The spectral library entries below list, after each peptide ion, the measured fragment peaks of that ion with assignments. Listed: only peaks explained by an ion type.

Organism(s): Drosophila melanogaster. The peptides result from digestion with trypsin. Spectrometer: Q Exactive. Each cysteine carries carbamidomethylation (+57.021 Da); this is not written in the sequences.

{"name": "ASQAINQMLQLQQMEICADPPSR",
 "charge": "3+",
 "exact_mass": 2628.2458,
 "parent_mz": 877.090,
 "m_z": [101.069, 104.053, 175.119, 228.632, 242.149, 243.109, 261.090, 269.124, 287.135, 347.102, 358.172, 370.209, 373.190, 374.149, 389.148, 438.247, 439.228, 443.260, 456.257, 471.257, 487.233, 571.283, 642.320, 696.332, 713.351, 802.351, 827.371, 915.436, 957.487, 1044.476, 1175.520, 1181.595, 1303.583],
 "RelativeIntensity": [83, 16, 43, 28, 50, 37, 22, 29, 57, 27, 121, 25, 20, 23, 21, 24, 35, 22, 999, 65, 26, 29, 46, 30, 33, 180, 25, 130, 36, 117, 114, 27, 37],
 "ion": ["imm(Q)", "imm(M)", "y(1)", "y(4) 2+", "internal LQ", "internal NQ", "internal ME", "b(3)-H2O", "b(3)", "internal CAD", "b(4)", "internal QLQ", "internal QML", "internal NQM", "internal QME", "y(4)-H2O", "y(4)-NH3", "a(5)", "y(4)", "b(5)", "internal INQM", "y(5)", "y(6)", "b(7)-NH3", "b(7)", "y(7)", "b(8)-NH3", "y(8)", "b(9)", "y(9)", "y(10)", "b(11)-NH3", "y(11)"]}
Conf.: almost certain, 99%

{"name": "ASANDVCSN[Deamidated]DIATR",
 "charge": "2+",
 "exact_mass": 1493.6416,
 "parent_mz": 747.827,
 "m_z": [159.076, 175.119, 212.102, 230.114, 442.155, 460.287, 575.311, 690.336, 777.371, 937.401, 1036.466, 1037.477],
 "RelativeIntensity": [82, 321, 71, 42, 57, 62, 123, 119, 260, 999, 147, 166],
 "ion": ["b(2)", "y(1)", "b(3)-H2O", "b(3)", "b(5)-NH3", "y(4)", "y(5)", "y(6)", "y(7)", "y(8)", "y(9)", "y(9) M+1"]}
Conf.: almost certain, 99%